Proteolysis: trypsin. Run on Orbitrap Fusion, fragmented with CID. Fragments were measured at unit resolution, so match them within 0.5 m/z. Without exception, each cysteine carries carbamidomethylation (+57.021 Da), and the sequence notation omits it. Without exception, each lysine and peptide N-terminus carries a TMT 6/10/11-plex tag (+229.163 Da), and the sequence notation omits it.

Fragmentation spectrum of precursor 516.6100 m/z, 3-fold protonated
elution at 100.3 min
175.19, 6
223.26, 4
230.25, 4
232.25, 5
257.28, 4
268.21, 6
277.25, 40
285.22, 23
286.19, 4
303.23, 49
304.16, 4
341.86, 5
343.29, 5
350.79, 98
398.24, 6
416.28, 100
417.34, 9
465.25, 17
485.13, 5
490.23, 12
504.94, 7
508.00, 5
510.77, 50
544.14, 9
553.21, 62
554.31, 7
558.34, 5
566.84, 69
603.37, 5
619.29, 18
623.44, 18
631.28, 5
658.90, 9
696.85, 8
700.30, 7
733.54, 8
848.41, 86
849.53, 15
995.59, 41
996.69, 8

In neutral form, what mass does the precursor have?
1546.808 Da, found by subtracting 1.00728 from the m/z and multiplying the difference by 3.

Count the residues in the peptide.
It has 11 residues.

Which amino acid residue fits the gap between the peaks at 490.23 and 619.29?
The separation is 129.06, consistent with glutamate (E) at residue mass 129.04.

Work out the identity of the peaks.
{"y1": 175.19, "y2": 232.25, "y3": 303.23, "y4": 416.28, "y5": 553.21, "y5²⁺": 277.25, "y6": 700.30, "y6²⁺": 350.79, "y8²⁺": 465.25, "y10²⁺": 603.37, "b1": 343.29, "b2": 490.23, "b3": 619.29, "b4": 733.54, "b5": 848.41, "b6": 995.59, "b7²⁺": 566.84, "b8²⁺": 623.44, "b9²⁺": 658.90, "y3-H2O": 285.22, "y4-H2O": 398.24, "precursor-H2O³⁺": 510.77, "y4 iso1": 417.34, "y5 iso1": 554.31, "b5 iso1": 849.53, "b6 iso1": 996.69}

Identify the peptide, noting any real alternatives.
LFENDFHIAGR
P(correct): 0.99

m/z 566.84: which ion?
m/z 566.84 represents b7²⁺, namely the first 7 residues (LFENDFH), charge 2+.